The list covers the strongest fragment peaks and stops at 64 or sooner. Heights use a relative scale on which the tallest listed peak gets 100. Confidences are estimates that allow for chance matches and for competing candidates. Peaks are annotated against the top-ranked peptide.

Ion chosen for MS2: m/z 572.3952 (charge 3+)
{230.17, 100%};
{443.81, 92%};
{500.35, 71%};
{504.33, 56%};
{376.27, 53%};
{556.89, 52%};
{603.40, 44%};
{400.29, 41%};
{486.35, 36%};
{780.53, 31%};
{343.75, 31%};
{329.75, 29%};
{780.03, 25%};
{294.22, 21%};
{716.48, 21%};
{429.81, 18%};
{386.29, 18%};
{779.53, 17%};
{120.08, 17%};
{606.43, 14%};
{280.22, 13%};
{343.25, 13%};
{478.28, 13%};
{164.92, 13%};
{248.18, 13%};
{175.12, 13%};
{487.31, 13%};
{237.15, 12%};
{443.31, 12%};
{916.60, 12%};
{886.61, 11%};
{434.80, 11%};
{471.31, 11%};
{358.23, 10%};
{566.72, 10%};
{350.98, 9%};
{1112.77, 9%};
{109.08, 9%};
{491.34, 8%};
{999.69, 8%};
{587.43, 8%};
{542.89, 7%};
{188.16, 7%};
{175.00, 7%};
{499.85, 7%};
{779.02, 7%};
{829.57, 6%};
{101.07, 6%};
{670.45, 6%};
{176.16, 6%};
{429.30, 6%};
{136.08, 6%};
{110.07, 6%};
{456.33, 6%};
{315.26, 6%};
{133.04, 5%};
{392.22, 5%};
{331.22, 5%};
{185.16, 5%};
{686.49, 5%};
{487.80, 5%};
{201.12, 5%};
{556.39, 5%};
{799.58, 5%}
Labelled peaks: y1 +K(+229.16) (376.27), y2 +Q (504.33), y3 +V (603.40), y4 +L (716.48), y5 +L (829.57), y6 +S (916.60), b1 +(+229.16)-K(+229.16) (587.43), b1^2 (294.22), b2 +V (686.49), b2^2 (343.75), b3 +L (799.58), b3^2 (400.29), b4 +S (886.61), b4^2 (443.81), b5 +L (999.69), b5^2 (500.35), b6 +L (1112.77), b6^2 (556.89), b7^2 +V (606.43), b8^2 +Q (670.45), y2-NH3 (487.31), b4-H2O^2 (434.80), b5-H2O^2 (491.34), precursor-NH3^3 (566.72), internal LS (201.12), Q immonium (101.07), cleaved tag (230.17)
Sequence: (+229.16)-K(+229.16)VLSLLVQK(+229.16) (99%)
Mods: a TMT 6/10/11-plex tag on the N-terminus, a TMT 6/10/11-plex tag on K1 and a TMT 6/10/11-plex tag on K9; Molecular formula: C72[13C]12H150N15[15N]3O18; Monoisotopic mass: 1714.1689 Da; Intensity explained: 62%; Bond coverage: 8 of 8; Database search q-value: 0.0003; Species: Mus musculus; Neutral mass: 1714.164 Da; Stretches of unproven order: none

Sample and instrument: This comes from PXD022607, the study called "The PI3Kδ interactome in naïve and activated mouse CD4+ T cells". Sample source (organism): Mus musculus. Recorded for this sample: material: CD4+ T cell blasts; extract: streptavidin affinity purification; mixed: p110δ-AviTag vs control pull-down, unstimulated vs TCR-stimulated. Protein cleavage by trypsin. Mass spectrometer Q Exactive Plus, fragmentation HCD.